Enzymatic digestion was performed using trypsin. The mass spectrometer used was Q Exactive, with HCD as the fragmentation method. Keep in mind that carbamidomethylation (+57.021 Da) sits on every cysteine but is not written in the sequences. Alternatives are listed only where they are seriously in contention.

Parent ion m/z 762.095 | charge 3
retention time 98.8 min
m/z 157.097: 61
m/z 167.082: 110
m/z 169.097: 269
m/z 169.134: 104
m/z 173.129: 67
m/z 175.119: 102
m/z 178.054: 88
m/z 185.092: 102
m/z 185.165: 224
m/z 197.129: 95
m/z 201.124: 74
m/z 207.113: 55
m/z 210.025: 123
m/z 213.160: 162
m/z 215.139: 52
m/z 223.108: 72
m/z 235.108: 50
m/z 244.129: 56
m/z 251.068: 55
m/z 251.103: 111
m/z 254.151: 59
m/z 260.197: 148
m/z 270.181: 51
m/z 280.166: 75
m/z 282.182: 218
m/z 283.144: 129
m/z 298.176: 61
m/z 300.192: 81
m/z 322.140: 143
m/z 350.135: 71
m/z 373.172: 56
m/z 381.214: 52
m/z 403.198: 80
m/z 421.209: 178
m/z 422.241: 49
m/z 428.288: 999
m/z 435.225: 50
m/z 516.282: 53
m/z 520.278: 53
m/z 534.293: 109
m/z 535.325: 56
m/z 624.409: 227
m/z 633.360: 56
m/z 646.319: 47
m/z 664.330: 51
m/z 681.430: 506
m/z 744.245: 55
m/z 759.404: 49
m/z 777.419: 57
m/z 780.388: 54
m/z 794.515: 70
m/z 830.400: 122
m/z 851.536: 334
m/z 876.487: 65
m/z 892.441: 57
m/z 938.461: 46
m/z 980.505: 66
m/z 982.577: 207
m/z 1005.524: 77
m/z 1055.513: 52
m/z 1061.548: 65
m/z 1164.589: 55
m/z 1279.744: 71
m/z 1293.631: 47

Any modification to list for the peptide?
No.

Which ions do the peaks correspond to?
ion	m/z
y4	428.288
y7	681.430
y9	851.536
int. PA	169.097
y6	624.409
a2	185.165
b3-18	282.182
y10	982.577
int. VSYA	421.209
b2	213.160
y2	260.197
int. SYA	322.140
int. SY	251.103
int. PS-18	167.082
b5	534.293
int. PV-28	169.134
int. PS	185.092
int. PV	197.129
b3	300.192
b10	1005.524
int. PSI-18	280.166
int. SI	201.124
int. SY-28	223.108
y13	1279.744
y8	794.515
int. SI-28	173.129
b9	876.487
int. PSI	298.176
int. GV	157.097
int. GPV	254.151
b8	777.419
int. VSG	244.129
b6	633.360
int. SGVE	373.172
int. YA-28	207.113
b5-18	516.282
int. YA	235.108
b8-18	759.404

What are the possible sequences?
IVSYAVSGVEPSIMGIGPVPAIK (0.99)

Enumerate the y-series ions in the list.
y2, y4, y6, y7, y8, y9, y10 and y13.

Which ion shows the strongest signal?
m/z 428.288 is due to y4, that is, the last 4 residues (PAIK), charge 1+.